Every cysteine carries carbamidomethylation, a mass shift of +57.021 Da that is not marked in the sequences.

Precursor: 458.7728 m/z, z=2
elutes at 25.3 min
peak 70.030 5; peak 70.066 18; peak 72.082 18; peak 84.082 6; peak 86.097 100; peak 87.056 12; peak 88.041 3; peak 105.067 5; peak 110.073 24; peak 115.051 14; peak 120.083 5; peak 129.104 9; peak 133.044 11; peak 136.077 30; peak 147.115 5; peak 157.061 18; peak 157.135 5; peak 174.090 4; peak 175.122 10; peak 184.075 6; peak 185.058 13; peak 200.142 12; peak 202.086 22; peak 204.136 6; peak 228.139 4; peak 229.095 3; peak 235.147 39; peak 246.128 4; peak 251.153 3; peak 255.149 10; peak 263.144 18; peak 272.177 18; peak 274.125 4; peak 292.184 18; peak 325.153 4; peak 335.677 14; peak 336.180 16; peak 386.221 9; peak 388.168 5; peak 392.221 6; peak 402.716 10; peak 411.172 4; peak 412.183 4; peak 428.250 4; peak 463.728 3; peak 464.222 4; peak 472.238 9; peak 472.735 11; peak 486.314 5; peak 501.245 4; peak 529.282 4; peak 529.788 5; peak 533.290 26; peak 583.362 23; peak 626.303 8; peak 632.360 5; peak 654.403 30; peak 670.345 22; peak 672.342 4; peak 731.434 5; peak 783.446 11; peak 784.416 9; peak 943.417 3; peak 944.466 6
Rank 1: YVAPTIPR, fairly confident, 90%
Elemental formula: C43H69N11O11
Monoisotopic mass: 915.5178 Da
Precursor error: +14.4 ppm
Matched intensity: 45%
Cleavages seen: 5 of 7
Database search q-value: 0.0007
Taxon: Homo sapiens
Peptide ends: one end was not made by the enzyme
Fragment assignments: 70.066: immonium P, 72.082: immonium V, 86.097: immonium L/I, 136.077: immonium Y, 175.122: y1, 235.147: a2, 255.149: y2-NH3, 263.144: b2, 272.177: y2, 292.184: y5^2, 486.314: y4, 583.362: y5, 654.403: y6

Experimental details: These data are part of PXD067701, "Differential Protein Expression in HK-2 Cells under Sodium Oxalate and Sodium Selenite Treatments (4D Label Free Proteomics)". The sample was obtained from Homo sapiens. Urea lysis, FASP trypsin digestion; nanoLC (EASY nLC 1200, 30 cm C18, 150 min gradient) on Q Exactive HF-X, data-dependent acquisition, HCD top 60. Conditions of this sample: strain: HK-2; material: cells. Proteolysis was carried out with trypsin. The method of fragmentation was HCD.